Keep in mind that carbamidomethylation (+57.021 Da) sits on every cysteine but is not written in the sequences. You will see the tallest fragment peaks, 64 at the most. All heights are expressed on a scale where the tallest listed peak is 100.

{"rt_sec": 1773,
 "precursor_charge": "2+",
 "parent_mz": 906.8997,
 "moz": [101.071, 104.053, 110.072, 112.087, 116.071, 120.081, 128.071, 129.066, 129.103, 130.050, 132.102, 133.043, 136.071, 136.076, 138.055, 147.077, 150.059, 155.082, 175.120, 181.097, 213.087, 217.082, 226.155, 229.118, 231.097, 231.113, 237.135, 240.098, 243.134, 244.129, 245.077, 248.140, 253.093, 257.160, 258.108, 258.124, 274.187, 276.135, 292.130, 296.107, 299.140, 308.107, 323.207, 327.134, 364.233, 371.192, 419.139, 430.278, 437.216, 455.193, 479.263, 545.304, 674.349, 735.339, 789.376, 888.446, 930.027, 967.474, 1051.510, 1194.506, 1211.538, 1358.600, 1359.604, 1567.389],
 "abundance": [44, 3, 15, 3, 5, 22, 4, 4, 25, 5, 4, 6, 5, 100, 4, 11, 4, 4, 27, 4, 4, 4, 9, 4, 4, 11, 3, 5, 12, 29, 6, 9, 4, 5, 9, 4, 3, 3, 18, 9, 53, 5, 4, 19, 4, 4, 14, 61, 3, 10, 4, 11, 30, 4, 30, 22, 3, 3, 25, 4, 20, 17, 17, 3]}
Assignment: YYQFCYVDEDGVVR
Confidence: firm
Next best: none close
Modified residues: only the fixed ones
Formula: C82H113N19O26S
Theoretical neutral mass: 1811.7825 Da
Precursor error: +1.3 ppm
Explained intensity: 70%
Bonds covered: 11 of 13
Organism: Homo sapiens
Measured neutral mass: 1811.785 Da
Fragment assignments:
136.08	Imm-Y
430.28	y4+
299.14	a2+
101.07	Imm-Q
674.35	y6+
789.38	y7+
175.12	y1+
1051.51	y9+
888.45	y8+
120.08	Imm-F
1211.54	y10+
327.13	b2+
292.13	int. YQ
1359.60	y11+ M+1
1358.60	y11+
545.30	y5+
455.19	b3+
248.14	int. QF-CO
133.04	Imm-C(cam)
245.08	int. DE
257.16	y2-NH3+
308.11	int. FC
217.08	int. DE-CO
371.19	int. DGVV
1194.51	y10-NH3+
274.19	y2+
276.14	int. QF
112.09	Imm-R-NH3

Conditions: The biological source of the sample is Homo sapiens. Recorded for this sample: strain: EBV-transformed B-lymphoblastoid cell line; material: cells; medium: RPMI with 10% fetal calf serum; extract: HLA-DQ bound peptides, anti-DQ affinity purification and acid elution; method: nano-LC C18, Q Exactive data-dependent acquisition, positive mode. Which fragmentation method? HCD.